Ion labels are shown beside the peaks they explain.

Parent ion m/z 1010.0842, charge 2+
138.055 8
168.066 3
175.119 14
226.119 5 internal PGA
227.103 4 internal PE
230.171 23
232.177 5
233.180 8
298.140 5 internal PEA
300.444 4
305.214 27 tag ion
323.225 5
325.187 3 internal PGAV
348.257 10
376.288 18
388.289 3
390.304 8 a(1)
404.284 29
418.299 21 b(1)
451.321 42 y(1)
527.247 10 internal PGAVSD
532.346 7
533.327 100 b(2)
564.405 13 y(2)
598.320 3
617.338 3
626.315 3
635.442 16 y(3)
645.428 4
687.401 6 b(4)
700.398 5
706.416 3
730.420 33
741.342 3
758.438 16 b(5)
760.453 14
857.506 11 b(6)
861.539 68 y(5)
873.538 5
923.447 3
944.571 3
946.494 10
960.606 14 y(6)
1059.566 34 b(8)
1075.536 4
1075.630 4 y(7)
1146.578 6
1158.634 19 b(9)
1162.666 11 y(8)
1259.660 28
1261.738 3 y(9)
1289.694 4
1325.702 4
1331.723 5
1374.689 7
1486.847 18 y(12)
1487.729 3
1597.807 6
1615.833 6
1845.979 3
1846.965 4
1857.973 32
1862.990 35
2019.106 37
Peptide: [TMTpro]-LDPGAVSDVPEAIK[TMTpro]
P(correct): 99%
Monoisotopic mass: 2018.1545 Da
Precursor error: -0.3 ppm
Explained intensity: 52%
Source protein: Phosphatidylinositol 4-kinase alpha (PI4KA, P42356)
Residues: 1578-1591
Organism: Homo sapiens
Residues the ladder does not order: P3-G4, P10-E11

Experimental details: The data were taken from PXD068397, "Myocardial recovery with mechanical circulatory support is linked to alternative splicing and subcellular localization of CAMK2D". organism=Homo sapiens. The study seeks molecular signatures of myocardial recovery (reverse remodeling) after left ventricular assist device support in heart failure. Paired pre- and post-LVAD myocardial samples from responders and non-responders, plus non-failing control hearts, were profiled by RNA-seq and TMT proteomics and phosphoproteomics, with follow-up in rodent cardiomyocytes and engineered heart tissues. Digestion protease: trypsin. The data come from Q Exactive HF-X. Note that fragments of known charge are reported as if singly charged.